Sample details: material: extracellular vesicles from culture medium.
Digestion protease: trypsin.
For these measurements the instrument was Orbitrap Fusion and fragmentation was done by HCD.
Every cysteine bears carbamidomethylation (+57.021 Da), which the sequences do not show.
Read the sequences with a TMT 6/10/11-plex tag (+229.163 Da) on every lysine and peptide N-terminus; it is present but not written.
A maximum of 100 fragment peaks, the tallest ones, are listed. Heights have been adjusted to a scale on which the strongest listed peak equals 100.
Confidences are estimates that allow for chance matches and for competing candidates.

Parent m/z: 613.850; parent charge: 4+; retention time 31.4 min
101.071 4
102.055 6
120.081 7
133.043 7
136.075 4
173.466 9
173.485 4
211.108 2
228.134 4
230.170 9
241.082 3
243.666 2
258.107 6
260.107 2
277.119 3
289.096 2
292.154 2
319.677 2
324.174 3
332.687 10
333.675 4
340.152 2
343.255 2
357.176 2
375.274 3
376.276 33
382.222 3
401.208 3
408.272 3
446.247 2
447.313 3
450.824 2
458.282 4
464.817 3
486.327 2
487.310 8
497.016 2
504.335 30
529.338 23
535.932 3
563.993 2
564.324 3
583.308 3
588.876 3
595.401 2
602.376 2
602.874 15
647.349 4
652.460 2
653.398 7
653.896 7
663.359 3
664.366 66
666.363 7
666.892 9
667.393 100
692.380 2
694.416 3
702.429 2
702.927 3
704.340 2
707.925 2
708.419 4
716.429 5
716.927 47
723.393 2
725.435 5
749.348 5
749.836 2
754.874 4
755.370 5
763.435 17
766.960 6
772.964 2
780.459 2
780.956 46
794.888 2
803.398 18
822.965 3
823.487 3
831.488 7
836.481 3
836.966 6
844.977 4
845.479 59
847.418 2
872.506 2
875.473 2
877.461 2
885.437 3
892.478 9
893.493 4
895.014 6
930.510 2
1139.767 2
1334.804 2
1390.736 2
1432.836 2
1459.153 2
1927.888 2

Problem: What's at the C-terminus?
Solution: Residue: lysine (K).

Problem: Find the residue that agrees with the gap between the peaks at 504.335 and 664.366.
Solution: The difference is 160.031, which corresponds to cysteine (C) with carbamidomethylation, residue mass 160.031.

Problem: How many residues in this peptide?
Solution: Its length is 14 residues.

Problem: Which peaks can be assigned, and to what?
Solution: b7++ at 667.393 | y3+ at 664.366 | b10++ at 845.479 | b8++ at 716.927 | b9++ at 780.956 | y1+ at 376.276 | y2+ at 504.335 | b5++ at 529.338 | y4+ at 763.435 | b6++ at 602.874 | y3++ at 332.687 | whole tag at 230.170 | y5+ at 892.478 | y2-NH3+ at 487.310 | immonium C(cam) at 133.043 | immonium F at 120.081 | immonium E at 102.055 | int QE at 258.107 | b11++ at 895.014 | b10-NH3++ at 836.966 | immonium Q at 101.071 | int VQ at 228.134 | b8-NH3++ at 708.419 | b2+ at 458.282 | b3++ at 408.272 | y3-NH3++ at 324.174 | b10-H2O++ at 836.481 | int EF at 277.119 | b4++ at 464.817 | y4++ at 382.222 | b1+ at 343.255 | int CQ at 289.096 | int VC at 260.107 | y2-H2O+ at 486.327 | b8+ at 1432.836 | int EVQ at 357.176 | b8-H2O++ at 707.925

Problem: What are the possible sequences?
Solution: LDKIEFEVQEVCQK (0.99)

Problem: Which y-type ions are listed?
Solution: y1, y2, y3, y4 and y5.

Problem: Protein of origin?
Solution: Pherophorin domain-containing protein (CHLRE_11g468359v5, A0A2K3D849), residues 103 to 116; number of other genes with the same peptide: 1.